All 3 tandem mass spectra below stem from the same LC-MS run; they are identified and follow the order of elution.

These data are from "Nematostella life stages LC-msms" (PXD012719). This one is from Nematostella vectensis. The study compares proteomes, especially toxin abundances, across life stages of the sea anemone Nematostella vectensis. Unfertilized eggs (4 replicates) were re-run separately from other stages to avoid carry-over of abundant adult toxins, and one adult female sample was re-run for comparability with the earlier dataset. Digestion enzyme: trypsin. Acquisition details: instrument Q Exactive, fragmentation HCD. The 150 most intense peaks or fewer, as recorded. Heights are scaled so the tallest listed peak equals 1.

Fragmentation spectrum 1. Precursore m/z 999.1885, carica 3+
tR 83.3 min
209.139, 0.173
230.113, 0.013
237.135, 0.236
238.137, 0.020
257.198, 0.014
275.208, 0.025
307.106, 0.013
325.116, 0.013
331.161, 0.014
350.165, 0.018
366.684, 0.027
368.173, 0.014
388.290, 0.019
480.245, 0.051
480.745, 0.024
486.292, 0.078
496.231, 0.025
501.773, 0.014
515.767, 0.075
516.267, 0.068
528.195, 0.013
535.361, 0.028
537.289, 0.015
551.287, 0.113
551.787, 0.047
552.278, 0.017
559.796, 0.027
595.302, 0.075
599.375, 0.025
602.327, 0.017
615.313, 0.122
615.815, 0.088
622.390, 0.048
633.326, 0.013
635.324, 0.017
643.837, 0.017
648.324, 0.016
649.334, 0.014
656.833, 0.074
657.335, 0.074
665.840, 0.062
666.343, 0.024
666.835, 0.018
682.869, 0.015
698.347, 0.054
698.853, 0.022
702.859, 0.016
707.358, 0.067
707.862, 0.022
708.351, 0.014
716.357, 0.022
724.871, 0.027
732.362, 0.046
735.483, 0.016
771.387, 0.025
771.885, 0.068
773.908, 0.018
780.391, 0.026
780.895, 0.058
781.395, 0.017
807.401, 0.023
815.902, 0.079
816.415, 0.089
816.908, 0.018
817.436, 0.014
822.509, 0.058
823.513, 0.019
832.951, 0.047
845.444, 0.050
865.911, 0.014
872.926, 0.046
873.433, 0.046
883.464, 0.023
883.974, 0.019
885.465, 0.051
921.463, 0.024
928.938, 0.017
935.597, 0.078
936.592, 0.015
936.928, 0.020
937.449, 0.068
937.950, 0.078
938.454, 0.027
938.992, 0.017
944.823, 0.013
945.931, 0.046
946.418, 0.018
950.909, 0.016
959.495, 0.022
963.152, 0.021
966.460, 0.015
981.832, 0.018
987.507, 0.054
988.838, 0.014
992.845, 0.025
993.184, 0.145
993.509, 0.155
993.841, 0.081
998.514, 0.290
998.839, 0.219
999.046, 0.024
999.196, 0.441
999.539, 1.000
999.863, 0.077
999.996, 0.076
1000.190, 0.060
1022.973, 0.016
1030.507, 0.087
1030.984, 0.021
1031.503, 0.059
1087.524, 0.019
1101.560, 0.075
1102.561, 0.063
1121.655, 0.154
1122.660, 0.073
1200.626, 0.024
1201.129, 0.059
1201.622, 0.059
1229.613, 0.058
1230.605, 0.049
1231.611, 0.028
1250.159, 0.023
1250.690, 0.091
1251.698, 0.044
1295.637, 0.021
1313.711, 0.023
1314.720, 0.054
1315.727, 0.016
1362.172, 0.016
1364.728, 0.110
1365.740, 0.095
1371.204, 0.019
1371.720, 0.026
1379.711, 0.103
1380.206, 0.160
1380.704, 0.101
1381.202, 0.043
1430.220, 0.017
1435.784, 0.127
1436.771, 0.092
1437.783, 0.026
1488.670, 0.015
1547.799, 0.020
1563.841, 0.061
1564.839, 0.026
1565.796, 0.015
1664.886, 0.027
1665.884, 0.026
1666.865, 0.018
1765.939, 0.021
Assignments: {"275.208": "y2", "388.290": "y3", "535.361": "y4", "622.390": "y5", "735.483": "y6", "822.509": "y7", "935.597": "y8", "1121.655": "y10", "1250.690": "y11", "1364.728": "y12", "682.869": "y12 2+", "1435.784": "y13", "1563.841": "y14", "1664.886": "y15", "832.951": "y15 2+", "1765.939": "y16", "883.464": "y16 2+", "1200.626": "y22 2+", "1250.159": "y23 2+", "1379.711": "y25 2+", "237.135": "b2", "368.173": "b3", "496.231": "b4", "595.302": "b5", "732.362": "b6", "366.684": "b6 2+", "845.444": "b7", "959.495": "b8", "480.245": "b8 2+", "1030.507": "b9", "515.767": "b9 2+", "1101.560": "b10", "551.287": "b10 2+", "1229.613": "b11", "615.313": "b11 2+", "665.840": "b12 2+", "716.357": "b13 2+", "780.391": "b14 2+", "815.902": "b15 2+", "872.926": "b16 2+", "937.449": "b17 2+", "257.198": "y2-H2O", "773.908": "y14-NH3 2+", "938.992": "y17-NH3 2+", "1371.204": "y25-NH3 2+", "350.165": "b3-H2O", "656.833": "b12-H2O 2+", "707.358": "b13-H2O 2+", "771.387": "b14-H2O 2+", "771.885": "b14-NH3 2+", "807.401": "b15-NH3 2+", "928.938": "b17-NH3 2+", "1295.637": "b24-NH3 2+", "209.139": "a2", "1201.622": "a11", "992.845": "p-H2O 3+", "993.184": "p-NH3 3+", "230.113": "QT internal", "331.161": "QTT internal", "238.137": "b2 M+1", "480.745": "b8 2+ M+1", "516.267": "b9 2+ M+1", "551.787": "b10 2+ M+1", "615.815": "b11 2+ M+1", "657.335": "b12-H2O 2+ M+1", "666.343": "b12 2+ M+1", "707.862": "b13-H2O 2+ M+1", "780.895": "b14 2+ M+1", "781.395": "b14 2+ M+2", "823.513": "y7 M+1", "873.433": "b16 2+ M+1", "936.592": "y8 M+1", "937.950": "b17 2+ M+1", "938.454": "b17 2+ M+2", "1031.503": "b9 M+1", "1102.561": "b10 M+1", "1122.660": "y10 M+1", "1201.129": "y22 2+ M+1", "1251.698": "y11 M+1", "1365.740": "y12 M+1", "1380.206": "y25 2+ M+1", "1380.704": "y25 2+ M+2", "1381.202": "y25 2+ M+3", "1564.839": "y14 M+1", "1665.884": "y15 M+1"}
Best hit: HVMQVHLNAAQTTQANEGELSLSFLKK at M+1 [firm, 99%]
Elemental formula: C130H212N38O41S
Precursor neutral mass: 2994.544 Da (M+1 peak)

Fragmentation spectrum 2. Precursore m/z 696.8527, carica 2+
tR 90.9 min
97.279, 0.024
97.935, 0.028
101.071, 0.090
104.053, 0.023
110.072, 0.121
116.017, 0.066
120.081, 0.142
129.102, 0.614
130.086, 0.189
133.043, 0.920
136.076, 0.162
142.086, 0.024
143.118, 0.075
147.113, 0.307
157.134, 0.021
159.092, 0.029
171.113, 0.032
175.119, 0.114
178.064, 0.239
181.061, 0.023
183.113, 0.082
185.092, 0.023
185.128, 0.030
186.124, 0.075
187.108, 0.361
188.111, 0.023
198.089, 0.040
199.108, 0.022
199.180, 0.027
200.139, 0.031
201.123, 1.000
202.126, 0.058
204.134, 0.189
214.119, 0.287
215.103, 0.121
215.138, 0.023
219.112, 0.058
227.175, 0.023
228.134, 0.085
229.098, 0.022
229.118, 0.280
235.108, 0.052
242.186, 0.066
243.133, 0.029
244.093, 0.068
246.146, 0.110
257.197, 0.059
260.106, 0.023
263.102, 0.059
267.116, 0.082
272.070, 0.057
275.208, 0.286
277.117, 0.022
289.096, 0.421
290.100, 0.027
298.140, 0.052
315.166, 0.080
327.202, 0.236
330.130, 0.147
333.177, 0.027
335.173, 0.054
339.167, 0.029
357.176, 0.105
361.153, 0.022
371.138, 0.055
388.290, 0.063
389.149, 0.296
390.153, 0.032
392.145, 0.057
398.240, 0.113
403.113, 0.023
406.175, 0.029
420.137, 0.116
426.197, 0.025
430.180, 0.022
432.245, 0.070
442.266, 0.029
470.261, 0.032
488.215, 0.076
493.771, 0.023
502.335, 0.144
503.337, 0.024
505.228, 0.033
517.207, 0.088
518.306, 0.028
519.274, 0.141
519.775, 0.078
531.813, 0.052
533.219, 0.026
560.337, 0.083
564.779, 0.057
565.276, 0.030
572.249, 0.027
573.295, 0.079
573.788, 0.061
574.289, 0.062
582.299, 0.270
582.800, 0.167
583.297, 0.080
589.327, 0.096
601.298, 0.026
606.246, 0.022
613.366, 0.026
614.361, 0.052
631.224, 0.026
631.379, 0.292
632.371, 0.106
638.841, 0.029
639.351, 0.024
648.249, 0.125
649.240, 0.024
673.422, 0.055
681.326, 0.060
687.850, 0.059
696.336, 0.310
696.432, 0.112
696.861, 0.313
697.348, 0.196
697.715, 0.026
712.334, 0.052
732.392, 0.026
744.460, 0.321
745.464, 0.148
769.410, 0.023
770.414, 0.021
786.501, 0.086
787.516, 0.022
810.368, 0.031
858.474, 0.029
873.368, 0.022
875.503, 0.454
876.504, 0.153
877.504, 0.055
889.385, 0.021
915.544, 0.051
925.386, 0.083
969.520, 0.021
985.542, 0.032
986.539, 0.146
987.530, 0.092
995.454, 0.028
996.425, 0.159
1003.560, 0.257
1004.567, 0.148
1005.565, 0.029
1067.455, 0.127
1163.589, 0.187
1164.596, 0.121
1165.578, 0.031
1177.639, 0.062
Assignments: {"147.113": "y1", "275.208": "y2", "388.290": "y3", "502.335": "y4", "631.379": "y5", "744.460": "y6", "875.503": "y7", "1003.560": "y8", "1163.589": "y9", "582.299": "y9 2+", "638.841": "y10 2+", "229.118": "b2", "389.149": "b3", "517.207": "b4", "648.249": "b5", "129.102": "y1-H2O", "130.086": "y1-NH3", "257.197": "y2-H2O", "613.366": "y5-H2O", "858.474": "y7-NH3", "985.542": "y8-H2O", "986.539": "y8-NH3", "493.771": "y8-NH3 2+", "573.295": "y9-H2O 2+", "573.788": "y9-NH3 2+", "371.138": "b3-H2O", "631.224": "b5-NH3", "201.123": "a2", "361.153": "a3", "339.167": "IEN-H2O internal", "357.176": "IEN internal", "420.137": "C[+57.0215]QM internal", "470.261": "IENI internal", "488.215": "MIEN internal", "533.219": "LC[+57.0215]QM internal", "101.071": "imm. Q", "104.053": "imm. M", "133.043": "imm. C(cam)", "202.126": "a2 M+1", "390.153": "b3 M+1", "503.337": "y4 M+1", "574.289": "y9-NH3 2+ M+1", "582.800": "y9 2+ M+1", "583.297": "y9 2+ M+2", "745.464": "y6 M+1", "876.504": "y7 M+1", "877.504": "y7 M+2", "1004.567": "y8 M+1", "1005.565": "y8 M+2", "1164.596": "y9 M+1"}
Best hit: DLC[+57.0215]QMIENIKK at M+1 [firm, 99%]
Elemental formula: C58H102N16O19S2
Precursor neutral mass: 1391.691 Da (M+1 peak)

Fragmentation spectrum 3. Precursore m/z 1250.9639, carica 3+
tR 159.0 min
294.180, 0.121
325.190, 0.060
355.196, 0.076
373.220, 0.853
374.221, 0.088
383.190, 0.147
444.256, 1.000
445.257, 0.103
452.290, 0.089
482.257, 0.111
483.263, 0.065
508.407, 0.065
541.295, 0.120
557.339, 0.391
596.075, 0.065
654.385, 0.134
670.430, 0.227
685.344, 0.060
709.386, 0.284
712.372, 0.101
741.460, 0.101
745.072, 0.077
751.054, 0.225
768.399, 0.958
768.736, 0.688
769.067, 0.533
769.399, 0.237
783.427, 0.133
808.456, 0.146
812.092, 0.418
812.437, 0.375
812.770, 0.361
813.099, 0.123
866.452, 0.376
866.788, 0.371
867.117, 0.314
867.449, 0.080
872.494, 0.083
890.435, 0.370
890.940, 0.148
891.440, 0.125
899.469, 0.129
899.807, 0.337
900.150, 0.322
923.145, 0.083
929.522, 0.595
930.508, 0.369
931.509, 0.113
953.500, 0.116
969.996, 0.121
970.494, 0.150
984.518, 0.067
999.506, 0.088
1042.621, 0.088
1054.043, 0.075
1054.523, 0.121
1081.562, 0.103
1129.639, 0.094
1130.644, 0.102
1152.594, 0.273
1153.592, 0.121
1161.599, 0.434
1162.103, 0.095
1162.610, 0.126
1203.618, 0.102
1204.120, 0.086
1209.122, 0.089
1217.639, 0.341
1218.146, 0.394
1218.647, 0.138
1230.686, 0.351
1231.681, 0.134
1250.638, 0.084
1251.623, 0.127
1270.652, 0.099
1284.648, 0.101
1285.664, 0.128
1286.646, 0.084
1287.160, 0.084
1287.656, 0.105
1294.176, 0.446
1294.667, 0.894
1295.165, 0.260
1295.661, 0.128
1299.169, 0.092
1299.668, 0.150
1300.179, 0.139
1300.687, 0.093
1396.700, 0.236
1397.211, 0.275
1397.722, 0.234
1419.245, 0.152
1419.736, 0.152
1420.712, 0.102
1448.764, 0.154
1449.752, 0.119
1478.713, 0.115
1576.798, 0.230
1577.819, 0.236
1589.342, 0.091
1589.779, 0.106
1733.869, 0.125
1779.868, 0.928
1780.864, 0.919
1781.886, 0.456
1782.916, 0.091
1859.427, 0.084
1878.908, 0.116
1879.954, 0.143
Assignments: {"373.220": "y3", "444.256": "y4", "557.339": "y5", "670.430": "y6", "741.460": "y7", "872.494": "y8", "929.522": "y9", "1042.621": "y10", "1129.639": "y11", "1230.686": "y12", "1448.764": "y14", "1576.798": "y15", "1286.646": "y25 2+", "541.295": "b6", "654.385": "b7", "783.427": "b8", "930.508": "b9", "1589.779": "b15", "999.506": "b10-H2O", "374.221": "y3 M+1", "445.257": "y4 M+1", "931.509": "b9 M+1", "1130.644": "y11 M+1", "1231.681": "y12 M+1"}
Best hit: VIEAAGLEFSC[+57.0215]PAPFPTTQGVQSMTSLGMALLAPTR at M+2 [good, 95%]
Elemental formula: C165H266N42O51S3
Precursor neutral mass: 3749.870 Da (M+2 peak)